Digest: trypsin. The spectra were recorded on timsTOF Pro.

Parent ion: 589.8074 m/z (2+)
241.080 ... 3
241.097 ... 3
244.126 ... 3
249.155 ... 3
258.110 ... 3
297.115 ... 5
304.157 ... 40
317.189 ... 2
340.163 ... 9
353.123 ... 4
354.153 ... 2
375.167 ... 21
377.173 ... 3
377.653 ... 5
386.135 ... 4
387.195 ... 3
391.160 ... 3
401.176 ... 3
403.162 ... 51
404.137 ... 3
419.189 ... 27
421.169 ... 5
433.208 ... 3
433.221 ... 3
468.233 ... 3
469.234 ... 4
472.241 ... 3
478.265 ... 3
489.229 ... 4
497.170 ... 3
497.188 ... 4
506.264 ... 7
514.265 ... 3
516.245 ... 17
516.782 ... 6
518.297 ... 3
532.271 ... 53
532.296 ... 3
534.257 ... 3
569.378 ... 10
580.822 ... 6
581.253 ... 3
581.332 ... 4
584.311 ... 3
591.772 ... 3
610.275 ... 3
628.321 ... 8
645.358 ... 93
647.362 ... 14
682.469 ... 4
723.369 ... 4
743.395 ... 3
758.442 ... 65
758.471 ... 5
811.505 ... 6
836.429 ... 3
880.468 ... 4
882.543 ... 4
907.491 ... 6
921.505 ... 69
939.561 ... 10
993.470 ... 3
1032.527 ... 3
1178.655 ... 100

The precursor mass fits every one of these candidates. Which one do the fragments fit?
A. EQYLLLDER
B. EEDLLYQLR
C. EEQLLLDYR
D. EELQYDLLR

Answer: A (EQYLLLDER). Matches (b and y ions) = 8 for A, 0 for B, 0 for C and 0 for D.

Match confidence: 99%
Marked peaks:
241.080  b_2-NH3
258.110  b_2
401.176  y_3-H2O
403.162  b_3-H2O
419.189  y_3
421.169  b_3
506.264  a_4
514.265  y_4-H2O
516.245  b_4-H2O
518.297  internal QYLL
532.271  y_4
534.257  b_4
645.358  y_5
743.395  b_6-NH3
758.442  y_6
921.505  y_7